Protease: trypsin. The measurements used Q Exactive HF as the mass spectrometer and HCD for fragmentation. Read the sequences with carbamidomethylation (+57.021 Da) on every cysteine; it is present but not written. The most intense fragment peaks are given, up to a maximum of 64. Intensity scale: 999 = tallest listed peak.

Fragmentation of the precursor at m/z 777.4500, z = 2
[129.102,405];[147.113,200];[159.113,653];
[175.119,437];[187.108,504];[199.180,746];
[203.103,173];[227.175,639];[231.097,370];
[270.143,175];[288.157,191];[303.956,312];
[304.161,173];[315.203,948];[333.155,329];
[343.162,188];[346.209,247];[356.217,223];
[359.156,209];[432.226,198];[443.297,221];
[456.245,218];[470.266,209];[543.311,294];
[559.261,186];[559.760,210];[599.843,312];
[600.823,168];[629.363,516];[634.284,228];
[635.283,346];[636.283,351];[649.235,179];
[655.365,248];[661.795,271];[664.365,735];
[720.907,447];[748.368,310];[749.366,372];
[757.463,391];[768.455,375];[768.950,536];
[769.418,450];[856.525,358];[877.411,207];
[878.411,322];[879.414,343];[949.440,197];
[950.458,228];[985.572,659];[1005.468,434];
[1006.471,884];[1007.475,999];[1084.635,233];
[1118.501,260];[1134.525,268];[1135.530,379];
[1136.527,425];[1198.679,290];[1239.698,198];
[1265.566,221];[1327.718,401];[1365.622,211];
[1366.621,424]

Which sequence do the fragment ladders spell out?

The precursor at m/z 777.4500, charge 2+, has a neutral mass of 1552.885 Da.

The y-ion series, read from the C-terminus, with a start of 19.018 (water plus a proton):
y1 147.113: +128.095 = K
y3 315.203: +168.090 = maybe A + P; order not shown
y4 443.297: +128.094 = K
y(n) 629.363: +186.066 = maybe W, or A + D, or E + G; order not shown
y(n) 757.463: +128.100 = K
y(n) 856.525: +99.062 = V
y(n) 985.572: +129.047 = E
y(n) 1084.635: +99.063 = V
y(n) 1198.679: +114.044 = N
y(n) 1327.718: +129.039 = E
From: last y ion; to: whole peptide (MH+); difference: 226.17 = maybe L/I + L/I

The b series is read from the N-terminus and starts from a proton (1.007):
b2 227.175: +226.168 = maybe L/I + L/I
b3 356.217: +129.042 = E
b(n) 1239.698: +883.481 = residues not identified by this step
Between the last b ion and the whole peptide (MH+ - H2O): 296.18 = residues not identified by this step

Result: (226.168 Da)ENVEVK(186.066 Da)K(168.090 Da)K, incomplete where a mass is shown.

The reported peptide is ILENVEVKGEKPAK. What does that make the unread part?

226.168: IL, 226.168 by calculation
186.066: GE, 186.064 by calculation
168.090: PA, 168.090 by calculation
Total: 1552.882 Da calculated, 1552.885 Da from the precursor.

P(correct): 0.99
Ions assigned: 147.113 is y1, 315.203 is y3, 443.297 is y4, 629.363 is y6, 757.463 is y7, 856.525 is y8, 985.572 is y9, 1084.635 is y10, 1198.679 is y11, 599.843 is y11 2+, 1327.718 is y12, 664.365 is y12 2+, 720.907 is y13 2+, 227.175 is b2, 356.217 is b3, 1239.698 is b11, 129.102 is y1-H2O, 655.365 is y12-H2O 2+, 199.180 is a2, 343.162 is int ENV, 456.245 is int LENV